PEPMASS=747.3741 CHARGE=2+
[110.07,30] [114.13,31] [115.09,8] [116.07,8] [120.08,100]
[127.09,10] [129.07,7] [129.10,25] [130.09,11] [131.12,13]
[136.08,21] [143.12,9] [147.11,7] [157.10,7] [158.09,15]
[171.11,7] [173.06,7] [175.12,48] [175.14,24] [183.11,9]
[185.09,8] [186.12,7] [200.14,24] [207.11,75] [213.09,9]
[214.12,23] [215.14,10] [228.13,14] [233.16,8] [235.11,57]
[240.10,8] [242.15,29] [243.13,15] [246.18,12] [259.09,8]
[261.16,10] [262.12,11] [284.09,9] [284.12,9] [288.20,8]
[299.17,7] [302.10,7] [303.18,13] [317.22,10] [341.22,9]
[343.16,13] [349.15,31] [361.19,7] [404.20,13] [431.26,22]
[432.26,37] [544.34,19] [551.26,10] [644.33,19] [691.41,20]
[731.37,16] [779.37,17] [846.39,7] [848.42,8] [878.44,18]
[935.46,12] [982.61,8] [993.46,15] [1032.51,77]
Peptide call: SFNLPSGFPDAVSR [almost certain]
Mods: none | Elemental formula: C67H100N18O21 | Calculated mass: 1492.7310 Da | Bond coverage: 8 of 13 | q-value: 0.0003 | Observed mass: 1492.734 Da | Residues the ladder does not order: S1-F2, G7-F8, P9-D10, A11-S13
Fragment matches: {"imm(F)": 120.08, "y10": 1032.51, "a2": 207.11, "b2": 235.11, "y1": 175.12, "y4": 432.26, "b3": 349.15, "NL-CO internal": 200.14, "y6": 644.33, "y1-NH3": 158.09, "NL internal": 228.13, "y9": 935.46, "FN internal": 262.12, "PDA internal": 284.12, "AV-CO internal": 143.12, "PD internal": 213.09, "y8": 848.42, "PS internal": 185.09, "AV internal": 171.11, "PS-CO internal": 157.10}

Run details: Enzyme used for proteolysis: trypsin. Fragmented by HCD.